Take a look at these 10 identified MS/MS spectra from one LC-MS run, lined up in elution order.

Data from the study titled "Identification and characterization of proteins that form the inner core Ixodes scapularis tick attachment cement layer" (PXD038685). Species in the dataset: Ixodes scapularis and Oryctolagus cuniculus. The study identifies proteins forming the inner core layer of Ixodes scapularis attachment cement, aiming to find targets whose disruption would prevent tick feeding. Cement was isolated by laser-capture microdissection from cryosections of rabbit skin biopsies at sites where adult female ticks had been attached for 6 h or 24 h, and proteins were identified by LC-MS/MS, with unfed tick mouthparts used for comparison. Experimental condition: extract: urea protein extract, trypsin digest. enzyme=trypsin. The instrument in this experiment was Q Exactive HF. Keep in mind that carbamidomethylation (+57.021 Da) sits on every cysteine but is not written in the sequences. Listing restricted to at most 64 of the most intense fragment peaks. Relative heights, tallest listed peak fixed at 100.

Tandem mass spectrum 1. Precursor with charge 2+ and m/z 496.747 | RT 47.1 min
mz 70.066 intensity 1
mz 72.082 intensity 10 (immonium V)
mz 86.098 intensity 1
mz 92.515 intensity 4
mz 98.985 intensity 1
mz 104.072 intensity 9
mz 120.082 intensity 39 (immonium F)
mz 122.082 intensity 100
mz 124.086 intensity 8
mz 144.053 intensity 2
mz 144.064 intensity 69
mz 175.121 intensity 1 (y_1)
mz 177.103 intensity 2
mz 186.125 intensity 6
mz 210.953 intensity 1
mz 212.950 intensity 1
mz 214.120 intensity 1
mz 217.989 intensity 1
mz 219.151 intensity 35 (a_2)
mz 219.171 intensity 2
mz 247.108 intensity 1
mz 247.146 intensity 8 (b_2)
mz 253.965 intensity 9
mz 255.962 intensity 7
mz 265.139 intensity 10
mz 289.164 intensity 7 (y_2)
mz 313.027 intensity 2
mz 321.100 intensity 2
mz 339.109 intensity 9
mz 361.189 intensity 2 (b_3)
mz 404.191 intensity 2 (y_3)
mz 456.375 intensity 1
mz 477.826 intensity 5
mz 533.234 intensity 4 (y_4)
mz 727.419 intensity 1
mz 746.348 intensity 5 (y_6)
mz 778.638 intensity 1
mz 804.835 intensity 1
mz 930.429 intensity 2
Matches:
1. FVNVEDNR, 99%
Explained intensity: 30% | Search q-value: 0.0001 | Precursor neutral mass: 991.479 Da

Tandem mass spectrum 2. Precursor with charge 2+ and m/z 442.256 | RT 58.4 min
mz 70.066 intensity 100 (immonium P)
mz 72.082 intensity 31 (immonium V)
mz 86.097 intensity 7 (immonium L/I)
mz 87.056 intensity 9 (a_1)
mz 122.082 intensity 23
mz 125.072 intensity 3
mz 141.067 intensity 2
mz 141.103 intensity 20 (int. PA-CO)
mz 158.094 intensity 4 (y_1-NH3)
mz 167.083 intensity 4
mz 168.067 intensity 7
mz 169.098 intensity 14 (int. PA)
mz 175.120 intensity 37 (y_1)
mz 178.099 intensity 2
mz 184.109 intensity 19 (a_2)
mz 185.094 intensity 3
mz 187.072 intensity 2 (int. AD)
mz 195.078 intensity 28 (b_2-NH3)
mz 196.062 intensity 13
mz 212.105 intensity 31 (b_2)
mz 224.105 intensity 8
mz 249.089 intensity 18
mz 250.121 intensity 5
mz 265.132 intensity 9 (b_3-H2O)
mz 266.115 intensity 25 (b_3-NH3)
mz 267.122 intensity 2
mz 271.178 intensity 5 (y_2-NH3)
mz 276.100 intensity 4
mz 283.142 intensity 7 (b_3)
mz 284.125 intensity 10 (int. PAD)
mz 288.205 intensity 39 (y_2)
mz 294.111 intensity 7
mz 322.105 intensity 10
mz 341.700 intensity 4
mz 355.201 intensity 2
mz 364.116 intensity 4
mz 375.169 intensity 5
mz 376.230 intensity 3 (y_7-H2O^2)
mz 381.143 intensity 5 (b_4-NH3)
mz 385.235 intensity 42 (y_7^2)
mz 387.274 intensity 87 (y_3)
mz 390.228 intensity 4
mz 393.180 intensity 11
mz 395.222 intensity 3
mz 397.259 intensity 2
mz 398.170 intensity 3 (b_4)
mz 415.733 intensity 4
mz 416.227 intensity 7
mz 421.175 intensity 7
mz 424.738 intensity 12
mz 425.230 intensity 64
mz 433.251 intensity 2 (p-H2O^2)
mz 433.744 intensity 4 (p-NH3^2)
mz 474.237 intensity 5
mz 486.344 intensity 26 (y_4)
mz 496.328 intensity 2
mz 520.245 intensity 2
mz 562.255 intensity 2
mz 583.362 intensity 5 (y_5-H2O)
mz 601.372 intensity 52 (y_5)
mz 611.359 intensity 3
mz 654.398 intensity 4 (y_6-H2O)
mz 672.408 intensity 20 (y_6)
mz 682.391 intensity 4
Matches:
1. NPADVVIR, 99%
Explained intensity: 71% | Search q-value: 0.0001 | Precursor neutral mass: 882.497 Da

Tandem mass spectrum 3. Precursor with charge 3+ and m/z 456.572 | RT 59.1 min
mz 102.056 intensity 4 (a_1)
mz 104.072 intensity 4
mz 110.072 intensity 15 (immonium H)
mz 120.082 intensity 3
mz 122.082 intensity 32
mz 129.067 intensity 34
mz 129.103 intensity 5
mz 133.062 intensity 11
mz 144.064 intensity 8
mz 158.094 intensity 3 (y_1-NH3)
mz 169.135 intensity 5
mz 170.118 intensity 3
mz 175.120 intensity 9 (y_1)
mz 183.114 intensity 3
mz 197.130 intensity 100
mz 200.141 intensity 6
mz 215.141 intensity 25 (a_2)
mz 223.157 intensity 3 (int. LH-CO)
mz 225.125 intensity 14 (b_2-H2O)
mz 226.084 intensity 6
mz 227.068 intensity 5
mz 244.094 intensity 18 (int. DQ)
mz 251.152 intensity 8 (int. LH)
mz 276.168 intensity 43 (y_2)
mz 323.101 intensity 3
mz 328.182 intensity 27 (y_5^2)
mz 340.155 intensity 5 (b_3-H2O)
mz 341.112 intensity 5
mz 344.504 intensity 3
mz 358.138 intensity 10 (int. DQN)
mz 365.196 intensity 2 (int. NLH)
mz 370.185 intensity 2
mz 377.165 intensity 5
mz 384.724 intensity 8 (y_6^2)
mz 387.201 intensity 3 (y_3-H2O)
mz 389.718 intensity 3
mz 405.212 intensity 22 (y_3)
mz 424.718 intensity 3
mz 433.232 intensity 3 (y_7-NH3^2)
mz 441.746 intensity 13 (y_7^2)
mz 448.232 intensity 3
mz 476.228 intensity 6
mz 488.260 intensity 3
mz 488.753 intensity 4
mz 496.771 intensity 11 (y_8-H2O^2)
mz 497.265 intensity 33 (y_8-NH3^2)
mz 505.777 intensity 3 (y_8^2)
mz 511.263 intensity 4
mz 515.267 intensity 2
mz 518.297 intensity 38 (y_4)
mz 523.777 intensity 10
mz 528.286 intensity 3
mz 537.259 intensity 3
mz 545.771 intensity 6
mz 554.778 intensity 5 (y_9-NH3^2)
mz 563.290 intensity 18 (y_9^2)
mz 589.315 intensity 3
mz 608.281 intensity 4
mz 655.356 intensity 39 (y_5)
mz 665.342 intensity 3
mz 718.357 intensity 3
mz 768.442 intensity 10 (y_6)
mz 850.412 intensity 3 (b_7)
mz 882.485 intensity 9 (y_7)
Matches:
1. EIDQNLHIETR, 99%
Explained intensity: 57% | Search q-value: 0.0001 | Precursor neutral mass: 1366.694 Da

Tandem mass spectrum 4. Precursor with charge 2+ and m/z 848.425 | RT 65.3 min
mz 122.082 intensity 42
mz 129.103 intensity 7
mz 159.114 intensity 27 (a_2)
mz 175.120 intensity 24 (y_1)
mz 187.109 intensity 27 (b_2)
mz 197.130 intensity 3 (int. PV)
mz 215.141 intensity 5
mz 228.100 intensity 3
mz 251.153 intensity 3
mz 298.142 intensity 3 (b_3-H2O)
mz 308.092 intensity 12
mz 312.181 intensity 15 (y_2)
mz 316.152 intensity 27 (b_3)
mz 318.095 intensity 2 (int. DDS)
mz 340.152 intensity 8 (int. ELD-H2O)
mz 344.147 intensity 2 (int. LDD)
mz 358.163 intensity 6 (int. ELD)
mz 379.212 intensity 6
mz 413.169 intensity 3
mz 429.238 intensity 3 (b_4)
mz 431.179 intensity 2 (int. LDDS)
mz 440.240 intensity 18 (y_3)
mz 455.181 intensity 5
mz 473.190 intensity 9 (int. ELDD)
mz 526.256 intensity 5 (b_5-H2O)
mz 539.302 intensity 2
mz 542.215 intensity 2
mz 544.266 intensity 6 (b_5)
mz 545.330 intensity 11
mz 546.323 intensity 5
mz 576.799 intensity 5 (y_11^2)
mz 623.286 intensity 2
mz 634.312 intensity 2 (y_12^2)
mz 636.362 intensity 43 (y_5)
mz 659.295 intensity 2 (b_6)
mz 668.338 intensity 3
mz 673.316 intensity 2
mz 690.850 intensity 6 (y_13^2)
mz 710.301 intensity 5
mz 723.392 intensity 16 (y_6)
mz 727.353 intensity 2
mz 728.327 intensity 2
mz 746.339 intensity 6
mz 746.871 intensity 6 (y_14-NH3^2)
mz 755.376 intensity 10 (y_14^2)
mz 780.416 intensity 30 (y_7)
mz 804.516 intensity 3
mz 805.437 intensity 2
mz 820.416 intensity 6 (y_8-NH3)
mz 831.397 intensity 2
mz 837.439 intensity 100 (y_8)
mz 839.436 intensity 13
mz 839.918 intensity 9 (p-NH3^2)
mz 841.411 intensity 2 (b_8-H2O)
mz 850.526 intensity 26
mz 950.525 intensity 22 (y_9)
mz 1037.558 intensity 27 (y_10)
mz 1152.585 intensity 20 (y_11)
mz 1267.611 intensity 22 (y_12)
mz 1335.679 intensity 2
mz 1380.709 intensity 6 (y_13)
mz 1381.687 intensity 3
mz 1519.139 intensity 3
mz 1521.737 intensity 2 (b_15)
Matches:
1. SVELDDSLGGSPVQHR, 99%
Explained intensity: 74% | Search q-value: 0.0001 | Precursor neutral mass: 1694.835 Da

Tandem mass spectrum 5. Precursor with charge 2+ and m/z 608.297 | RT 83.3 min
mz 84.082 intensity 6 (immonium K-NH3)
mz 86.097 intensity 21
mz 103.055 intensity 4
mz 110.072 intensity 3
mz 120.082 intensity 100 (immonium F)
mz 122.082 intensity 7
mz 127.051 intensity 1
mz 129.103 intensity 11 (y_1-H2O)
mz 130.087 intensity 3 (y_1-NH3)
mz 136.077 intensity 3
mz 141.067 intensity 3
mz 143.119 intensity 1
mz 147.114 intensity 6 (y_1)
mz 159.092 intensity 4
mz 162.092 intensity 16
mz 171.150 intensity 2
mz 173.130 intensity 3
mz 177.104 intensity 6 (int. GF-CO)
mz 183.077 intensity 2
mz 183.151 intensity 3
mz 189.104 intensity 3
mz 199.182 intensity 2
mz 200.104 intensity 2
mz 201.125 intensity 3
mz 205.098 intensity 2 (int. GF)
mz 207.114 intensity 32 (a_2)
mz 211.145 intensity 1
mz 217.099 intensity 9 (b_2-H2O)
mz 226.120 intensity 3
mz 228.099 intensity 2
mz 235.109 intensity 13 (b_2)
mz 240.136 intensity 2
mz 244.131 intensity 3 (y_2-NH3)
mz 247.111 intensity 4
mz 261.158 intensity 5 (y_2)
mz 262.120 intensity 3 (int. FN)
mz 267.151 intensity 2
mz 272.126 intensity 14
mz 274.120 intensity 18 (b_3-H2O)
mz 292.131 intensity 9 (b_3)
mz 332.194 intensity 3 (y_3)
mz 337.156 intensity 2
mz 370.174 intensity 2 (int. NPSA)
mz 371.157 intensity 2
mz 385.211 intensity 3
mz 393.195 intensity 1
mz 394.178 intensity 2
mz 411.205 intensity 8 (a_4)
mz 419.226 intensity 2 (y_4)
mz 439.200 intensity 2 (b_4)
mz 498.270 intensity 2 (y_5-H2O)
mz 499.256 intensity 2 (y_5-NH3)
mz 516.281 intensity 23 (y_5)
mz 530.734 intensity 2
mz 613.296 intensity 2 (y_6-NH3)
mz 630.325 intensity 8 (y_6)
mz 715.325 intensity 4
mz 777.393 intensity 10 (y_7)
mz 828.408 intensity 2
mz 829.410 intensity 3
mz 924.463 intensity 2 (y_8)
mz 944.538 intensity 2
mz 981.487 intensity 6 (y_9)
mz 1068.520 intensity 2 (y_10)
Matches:
1. FSGFFNPSANK, 99%
Explained intensity: 70% | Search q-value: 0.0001 | Precursor neutral mass: 1214.579 Da

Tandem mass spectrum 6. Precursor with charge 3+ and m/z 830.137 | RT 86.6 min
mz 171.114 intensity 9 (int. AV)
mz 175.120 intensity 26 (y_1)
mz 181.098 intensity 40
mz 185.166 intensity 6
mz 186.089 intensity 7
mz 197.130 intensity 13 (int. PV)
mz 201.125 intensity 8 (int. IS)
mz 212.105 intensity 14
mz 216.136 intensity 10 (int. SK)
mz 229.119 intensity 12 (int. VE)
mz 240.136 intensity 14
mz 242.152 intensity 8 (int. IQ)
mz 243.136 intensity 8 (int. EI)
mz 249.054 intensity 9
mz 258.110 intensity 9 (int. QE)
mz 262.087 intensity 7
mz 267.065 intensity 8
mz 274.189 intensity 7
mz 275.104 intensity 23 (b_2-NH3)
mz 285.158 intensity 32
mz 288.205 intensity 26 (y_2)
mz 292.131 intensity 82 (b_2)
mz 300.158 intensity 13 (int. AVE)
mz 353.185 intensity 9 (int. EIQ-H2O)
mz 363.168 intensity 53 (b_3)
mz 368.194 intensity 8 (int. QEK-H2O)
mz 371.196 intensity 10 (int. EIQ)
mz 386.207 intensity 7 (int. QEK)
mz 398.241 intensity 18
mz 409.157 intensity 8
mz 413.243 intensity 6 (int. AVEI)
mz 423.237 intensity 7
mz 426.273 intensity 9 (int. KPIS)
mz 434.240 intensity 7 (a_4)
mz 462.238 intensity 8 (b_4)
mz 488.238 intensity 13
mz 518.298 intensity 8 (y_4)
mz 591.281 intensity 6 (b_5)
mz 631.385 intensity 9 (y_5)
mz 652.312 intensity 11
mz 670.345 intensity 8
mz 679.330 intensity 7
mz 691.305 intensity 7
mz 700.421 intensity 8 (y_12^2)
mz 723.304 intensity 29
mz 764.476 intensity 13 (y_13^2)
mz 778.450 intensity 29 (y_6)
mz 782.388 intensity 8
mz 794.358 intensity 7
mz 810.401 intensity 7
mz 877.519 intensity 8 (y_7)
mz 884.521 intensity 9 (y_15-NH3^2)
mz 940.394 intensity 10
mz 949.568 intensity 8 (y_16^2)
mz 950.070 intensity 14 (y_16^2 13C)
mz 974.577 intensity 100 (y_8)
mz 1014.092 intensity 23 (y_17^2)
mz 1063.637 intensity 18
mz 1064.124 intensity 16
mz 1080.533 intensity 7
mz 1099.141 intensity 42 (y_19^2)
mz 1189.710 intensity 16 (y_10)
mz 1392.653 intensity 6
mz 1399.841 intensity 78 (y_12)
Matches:
1. YQAVEIQEKPISKPVFITELR, 99%
Explained intensity: 69% | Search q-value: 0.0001 | Precursor neutral mass: 2487.389 Da

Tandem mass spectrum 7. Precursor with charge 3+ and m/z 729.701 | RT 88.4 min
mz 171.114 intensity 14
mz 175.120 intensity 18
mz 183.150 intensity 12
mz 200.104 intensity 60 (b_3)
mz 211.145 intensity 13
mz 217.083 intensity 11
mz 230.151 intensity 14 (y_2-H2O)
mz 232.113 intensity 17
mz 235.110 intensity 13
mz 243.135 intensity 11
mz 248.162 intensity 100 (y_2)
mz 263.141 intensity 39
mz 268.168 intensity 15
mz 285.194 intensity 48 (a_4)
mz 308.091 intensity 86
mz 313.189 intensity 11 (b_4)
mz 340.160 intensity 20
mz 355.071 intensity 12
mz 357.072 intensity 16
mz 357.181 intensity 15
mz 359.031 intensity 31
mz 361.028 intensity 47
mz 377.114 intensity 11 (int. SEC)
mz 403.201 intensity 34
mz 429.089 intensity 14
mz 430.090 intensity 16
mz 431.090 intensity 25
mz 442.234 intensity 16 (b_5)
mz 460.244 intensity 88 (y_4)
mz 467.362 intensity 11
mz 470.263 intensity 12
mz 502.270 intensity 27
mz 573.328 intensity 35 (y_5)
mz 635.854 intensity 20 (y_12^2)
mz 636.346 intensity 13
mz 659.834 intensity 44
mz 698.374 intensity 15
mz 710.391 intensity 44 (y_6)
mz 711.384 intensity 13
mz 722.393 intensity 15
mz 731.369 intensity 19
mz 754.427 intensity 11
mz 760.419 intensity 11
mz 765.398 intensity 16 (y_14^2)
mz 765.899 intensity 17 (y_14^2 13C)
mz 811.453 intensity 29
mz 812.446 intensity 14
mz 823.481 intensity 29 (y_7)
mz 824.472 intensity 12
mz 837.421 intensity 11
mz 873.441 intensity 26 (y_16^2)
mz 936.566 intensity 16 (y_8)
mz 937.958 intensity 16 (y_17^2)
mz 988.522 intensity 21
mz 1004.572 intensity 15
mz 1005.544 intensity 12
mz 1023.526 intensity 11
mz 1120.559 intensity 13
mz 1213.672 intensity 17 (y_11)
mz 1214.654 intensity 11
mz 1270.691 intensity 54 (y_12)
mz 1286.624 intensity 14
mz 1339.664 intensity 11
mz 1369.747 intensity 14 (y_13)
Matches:
1. AAGLESECVGGGYIIHLPDTK, 99%
Explained intensity: 44% | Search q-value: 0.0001 | Precursor neutral mass: 2186.081 Da

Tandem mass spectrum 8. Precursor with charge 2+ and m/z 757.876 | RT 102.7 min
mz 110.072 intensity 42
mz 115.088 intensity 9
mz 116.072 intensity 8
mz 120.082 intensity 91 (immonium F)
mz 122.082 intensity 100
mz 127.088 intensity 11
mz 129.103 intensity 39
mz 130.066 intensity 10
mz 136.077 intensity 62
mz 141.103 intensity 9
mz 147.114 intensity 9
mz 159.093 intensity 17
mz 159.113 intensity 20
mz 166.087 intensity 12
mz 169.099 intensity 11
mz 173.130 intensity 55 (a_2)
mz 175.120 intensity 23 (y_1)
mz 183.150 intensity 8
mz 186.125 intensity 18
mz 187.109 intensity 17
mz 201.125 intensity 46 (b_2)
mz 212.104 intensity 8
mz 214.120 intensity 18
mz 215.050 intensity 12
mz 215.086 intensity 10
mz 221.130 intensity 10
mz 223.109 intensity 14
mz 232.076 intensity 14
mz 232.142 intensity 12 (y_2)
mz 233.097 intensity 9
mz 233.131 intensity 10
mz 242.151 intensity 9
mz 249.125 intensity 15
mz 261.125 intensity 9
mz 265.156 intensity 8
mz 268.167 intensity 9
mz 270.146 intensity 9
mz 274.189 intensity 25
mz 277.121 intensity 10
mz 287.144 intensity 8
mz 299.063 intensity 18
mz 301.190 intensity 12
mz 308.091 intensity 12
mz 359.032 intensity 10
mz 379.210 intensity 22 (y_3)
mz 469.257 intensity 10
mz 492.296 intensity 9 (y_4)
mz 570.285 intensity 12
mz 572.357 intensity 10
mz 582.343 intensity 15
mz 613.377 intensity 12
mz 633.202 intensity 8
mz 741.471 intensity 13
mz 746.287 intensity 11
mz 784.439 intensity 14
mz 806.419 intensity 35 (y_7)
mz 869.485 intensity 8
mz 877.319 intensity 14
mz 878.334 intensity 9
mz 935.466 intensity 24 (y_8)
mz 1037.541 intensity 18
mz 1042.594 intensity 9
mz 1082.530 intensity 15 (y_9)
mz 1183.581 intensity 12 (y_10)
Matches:
1. SLMTFEGEQIFGR, 99%
Explained intensity: 29% | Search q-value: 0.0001 | Precursor neutral mass: 1513.737 Da

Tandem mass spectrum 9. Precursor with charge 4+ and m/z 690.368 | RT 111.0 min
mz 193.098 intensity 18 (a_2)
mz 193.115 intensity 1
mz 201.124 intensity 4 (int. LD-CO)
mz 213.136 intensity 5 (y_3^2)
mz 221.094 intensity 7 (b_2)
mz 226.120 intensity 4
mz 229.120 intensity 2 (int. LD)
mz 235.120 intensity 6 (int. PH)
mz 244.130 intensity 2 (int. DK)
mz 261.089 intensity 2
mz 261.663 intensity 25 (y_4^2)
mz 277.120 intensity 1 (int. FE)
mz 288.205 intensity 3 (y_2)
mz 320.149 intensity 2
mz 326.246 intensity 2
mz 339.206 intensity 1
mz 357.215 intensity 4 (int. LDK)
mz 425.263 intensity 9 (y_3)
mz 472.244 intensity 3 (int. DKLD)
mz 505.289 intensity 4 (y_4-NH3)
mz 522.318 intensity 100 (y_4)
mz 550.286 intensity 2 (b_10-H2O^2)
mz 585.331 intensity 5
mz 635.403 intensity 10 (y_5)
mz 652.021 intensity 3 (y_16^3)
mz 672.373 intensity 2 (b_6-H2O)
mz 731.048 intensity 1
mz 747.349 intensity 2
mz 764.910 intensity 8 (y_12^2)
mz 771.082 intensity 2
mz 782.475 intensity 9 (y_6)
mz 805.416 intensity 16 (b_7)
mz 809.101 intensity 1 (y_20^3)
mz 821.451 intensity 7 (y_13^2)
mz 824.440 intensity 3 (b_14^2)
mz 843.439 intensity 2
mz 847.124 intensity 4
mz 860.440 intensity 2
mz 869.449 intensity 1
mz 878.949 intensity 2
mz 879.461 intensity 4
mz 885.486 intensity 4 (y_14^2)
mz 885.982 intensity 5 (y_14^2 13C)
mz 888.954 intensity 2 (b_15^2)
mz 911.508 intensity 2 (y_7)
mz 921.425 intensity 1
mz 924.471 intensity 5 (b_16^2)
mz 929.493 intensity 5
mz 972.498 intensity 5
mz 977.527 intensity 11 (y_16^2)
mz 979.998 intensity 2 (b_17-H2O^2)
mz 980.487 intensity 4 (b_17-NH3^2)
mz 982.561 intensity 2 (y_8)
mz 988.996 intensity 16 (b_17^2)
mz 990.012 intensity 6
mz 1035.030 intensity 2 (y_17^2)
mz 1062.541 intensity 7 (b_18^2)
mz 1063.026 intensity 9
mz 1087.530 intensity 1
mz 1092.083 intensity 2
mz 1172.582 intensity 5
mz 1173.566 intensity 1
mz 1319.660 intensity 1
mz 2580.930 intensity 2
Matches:
1. GYLDKLDPSQINRFEAEFLPHIR, 99%
Explained intensity: 81% | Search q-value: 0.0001 | Precursor neutral mass: 2757.443 Da

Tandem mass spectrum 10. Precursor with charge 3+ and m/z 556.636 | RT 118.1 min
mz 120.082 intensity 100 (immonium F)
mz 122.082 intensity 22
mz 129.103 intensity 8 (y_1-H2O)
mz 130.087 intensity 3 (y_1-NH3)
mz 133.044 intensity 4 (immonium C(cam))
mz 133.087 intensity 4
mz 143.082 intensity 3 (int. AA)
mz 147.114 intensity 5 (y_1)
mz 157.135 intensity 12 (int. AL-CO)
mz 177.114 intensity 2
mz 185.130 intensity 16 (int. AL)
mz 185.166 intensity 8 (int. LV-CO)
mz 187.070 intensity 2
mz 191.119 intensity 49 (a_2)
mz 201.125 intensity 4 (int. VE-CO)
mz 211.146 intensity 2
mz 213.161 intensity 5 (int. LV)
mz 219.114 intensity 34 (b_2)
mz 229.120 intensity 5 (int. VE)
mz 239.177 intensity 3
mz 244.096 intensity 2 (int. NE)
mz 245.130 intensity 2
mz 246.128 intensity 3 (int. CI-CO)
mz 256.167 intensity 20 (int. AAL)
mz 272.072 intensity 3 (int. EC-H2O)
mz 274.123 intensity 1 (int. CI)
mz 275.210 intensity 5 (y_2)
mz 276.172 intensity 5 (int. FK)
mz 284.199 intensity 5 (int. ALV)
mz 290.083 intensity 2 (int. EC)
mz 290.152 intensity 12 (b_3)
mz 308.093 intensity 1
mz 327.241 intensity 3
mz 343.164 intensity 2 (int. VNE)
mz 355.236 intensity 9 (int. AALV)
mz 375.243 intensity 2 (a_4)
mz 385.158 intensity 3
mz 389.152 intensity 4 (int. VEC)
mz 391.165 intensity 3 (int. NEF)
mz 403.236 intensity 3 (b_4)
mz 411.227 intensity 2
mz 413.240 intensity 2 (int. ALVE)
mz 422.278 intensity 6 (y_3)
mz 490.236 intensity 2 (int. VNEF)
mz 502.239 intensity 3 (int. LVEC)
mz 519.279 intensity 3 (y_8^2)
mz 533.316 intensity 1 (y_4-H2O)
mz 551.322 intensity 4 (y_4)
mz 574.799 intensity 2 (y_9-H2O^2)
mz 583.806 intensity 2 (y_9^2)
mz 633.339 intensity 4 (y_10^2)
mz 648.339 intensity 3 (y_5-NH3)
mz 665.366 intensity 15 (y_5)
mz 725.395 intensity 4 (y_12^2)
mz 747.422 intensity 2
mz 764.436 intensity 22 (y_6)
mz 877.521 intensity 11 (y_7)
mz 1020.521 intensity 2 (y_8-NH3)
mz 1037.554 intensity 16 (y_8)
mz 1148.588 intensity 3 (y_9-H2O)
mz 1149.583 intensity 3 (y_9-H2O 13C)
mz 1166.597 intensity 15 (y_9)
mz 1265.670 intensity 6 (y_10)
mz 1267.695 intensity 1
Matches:
1. FAALVECIVNEFKK, 99%
Explained intensity: 91% | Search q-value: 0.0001 | Precursor neutral mass: 1666.886 Da